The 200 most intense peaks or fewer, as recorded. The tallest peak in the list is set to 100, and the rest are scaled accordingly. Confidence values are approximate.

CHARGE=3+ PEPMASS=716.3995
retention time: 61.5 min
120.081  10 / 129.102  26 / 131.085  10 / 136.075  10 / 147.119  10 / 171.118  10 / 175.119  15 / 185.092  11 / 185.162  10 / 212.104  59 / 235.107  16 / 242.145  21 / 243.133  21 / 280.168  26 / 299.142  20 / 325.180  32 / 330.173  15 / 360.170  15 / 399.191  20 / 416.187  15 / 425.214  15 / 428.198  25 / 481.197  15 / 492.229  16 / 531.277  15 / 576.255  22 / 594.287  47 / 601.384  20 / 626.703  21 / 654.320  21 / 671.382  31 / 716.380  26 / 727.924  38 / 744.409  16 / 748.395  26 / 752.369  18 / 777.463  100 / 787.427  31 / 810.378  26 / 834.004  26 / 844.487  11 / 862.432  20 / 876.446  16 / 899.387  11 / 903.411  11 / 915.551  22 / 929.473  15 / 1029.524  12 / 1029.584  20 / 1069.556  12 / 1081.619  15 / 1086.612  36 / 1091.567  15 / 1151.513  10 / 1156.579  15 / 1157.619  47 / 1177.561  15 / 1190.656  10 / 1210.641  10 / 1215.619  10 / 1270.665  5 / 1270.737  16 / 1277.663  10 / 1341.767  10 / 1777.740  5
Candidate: (-17.03)-QASPNIVIALAGNKADLANKR (99%)
PTMs: cyclisation to pyroglutamate on the N-terminus; Molecular formula: C93H159N29O29; Monoisotopic mass: 2146.1859 Da; Error: -4.3 ppm; Bonds covered: 13 of 20; Neutral mass: 2146.177 Da
Ions assigned: 175.119 y_1, 481.197 b_5, 594.287 b_6, 601.384 y_5, 626.703 y_18^3+, 671.382 y_13^2+, 727.924 y_14^2+, 777.463 y_15^2+, 787.427 y_7, 834.004 y_16^2+, 915.551 y_8, 1029.584 y_9, 1069.556 y_10-NH3, 1086.612 y_10, 1157.619 y_11, 1215.619 b_13-NH3, 1270.737 y_12, 1341.767 y_13

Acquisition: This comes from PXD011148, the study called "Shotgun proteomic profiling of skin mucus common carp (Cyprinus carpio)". The sample was sourced from Cyprinus carpio. The sample: material: skin mucus; treatment: non-exposed control; group: non-exposed control. The enzyme used for digestion was trypsin. MS used: TripleTOF 5600.